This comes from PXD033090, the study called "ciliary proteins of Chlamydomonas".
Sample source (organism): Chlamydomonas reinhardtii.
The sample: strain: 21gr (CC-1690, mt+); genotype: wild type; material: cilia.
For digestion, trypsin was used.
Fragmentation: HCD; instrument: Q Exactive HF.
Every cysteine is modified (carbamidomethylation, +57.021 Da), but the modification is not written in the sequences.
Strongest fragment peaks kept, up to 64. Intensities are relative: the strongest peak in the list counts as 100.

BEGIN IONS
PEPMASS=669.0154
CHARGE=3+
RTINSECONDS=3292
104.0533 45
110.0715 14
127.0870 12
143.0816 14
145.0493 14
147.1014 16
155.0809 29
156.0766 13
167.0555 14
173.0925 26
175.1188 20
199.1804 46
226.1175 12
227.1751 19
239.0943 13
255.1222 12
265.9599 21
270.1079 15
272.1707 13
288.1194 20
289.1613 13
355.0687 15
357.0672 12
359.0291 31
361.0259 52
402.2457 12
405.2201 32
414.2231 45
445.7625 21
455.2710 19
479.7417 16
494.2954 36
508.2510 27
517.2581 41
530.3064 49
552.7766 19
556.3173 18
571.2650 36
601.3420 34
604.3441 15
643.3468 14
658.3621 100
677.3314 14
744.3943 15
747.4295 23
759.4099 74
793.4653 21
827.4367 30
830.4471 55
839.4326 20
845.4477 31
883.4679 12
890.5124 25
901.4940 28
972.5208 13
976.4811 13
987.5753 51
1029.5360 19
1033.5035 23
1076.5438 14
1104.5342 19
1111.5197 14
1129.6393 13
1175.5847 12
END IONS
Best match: RAGAVTSTTMGAAATGAGALNR, 0.99
Modified residues: none; Formula: C80H141N29O29S; Calculated monoisotopic mass: 2004.0171 Da; Matched intensity: 53%; Backbone bonds with an ion: 16 of 21; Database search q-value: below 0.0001; Source protein: PAS domain-containing protein (CHLRE_08g362100v5, A0A2K3DGM5); Location: 1177-1198; Residues the ladder does not order: R1-V5, G18-A19
Fragment matches:
* 658.36 = y7
* 759.41 = y8
* 830.45 = y9
* 530.31 = y5
* 104.05 = imm(M)
* 414.22 = b9-H2O 2+
* 517.26 = b11 2+
* 601.34 = y6
* 845.45 = b9
* 827.44 = b9-H2O
* 901.49 = y10
* 508.25 = b11-H2O 2+
* 1033.50 = b11
* 175.12 = y1
* 552.78 = b12 2+
* 1104.53 = b12
* 1029.54 = y12
* 455.27 = b5
* 556.32 = b6
* 479.74 = b10-H2O 2+
* 744.39 = b8
* 643.35 = b7
* 1076.54 = a12
* 143.08 = internal AA
* 976.48 = b10
* 972.52 = y11
* 289.16 = y2
* 883.47 = y10-H2O
* 402.25 = y3
* 1175.58 = b13
Probable second peptide in the scan: ATDAGPPPVAAAPPPAAGKPPR [z=3] - b2 173.09, y2 272.17, b3 288.12, y8 793.47, y10 987.58, y12 1129.64